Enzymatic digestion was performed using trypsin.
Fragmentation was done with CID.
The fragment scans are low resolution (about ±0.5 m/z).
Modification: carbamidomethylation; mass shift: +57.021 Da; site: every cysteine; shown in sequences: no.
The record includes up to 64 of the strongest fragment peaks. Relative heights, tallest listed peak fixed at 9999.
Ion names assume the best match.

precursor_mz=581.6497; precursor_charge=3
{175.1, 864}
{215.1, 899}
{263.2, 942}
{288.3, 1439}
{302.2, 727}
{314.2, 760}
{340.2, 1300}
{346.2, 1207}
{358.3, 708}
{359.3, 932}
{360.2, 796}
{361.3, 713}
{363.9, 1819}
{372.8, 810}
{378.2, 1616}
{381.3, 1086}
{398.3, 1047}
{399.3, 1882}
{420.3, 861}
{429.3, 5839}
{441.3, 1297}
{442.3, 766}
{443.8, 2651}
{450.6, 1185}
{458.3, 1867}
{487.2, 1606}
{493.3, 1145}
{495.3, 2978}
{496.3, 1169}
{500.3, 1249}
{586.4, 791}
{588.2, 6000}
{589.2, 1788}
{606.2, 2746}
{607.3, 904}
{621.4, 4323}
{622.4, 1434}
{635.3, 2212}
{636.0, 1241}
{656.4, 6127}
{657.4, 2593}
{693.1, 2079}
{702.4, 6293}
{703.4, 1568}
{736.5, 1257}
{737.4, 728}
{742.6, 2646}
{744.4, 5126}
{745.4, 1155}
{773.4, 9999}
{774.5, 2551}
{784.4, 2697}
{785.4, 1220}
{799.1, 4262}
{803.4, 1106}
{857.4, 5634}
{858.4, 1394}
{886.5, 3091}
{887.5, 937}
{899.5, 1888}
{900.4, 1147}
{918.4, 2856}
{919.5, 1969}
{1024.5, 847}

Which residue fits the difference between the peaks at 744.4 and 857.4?
The residue matching the gap of 113.0 is leucine or isoleucine (L/I), residue mass 113.1.

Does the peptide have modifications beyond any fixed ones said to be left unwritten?
No modification to report.

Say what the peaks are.
359.3: y3; 702.4: y6; 773.4: y7; 886.5: y8; 443.8: y8^2+; 500.3: y9^2+; 586.4: b6; 744.4: b8; 372.8: b8^2+; 857.4: b9; 429.3: b9^2+; 635.3: b13^2+; 693.1: b14^2+; 742.6: b15^2+; 799.1: b16^2+; 420.3: b9-H2O^2+; 487.2: a5; 703.4: y6 13C; 745.4: b8 13C; 774.5: y7 13C; 858.4: b9 13C; 887.5: y8 13C

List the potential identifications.
REGGDASAILAEVDVLK (prob. 99%)

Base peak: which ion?
The peak at m/z 773.4 is the ion y7, which here means the last 7 residues (AEVDVLK), charge 1+.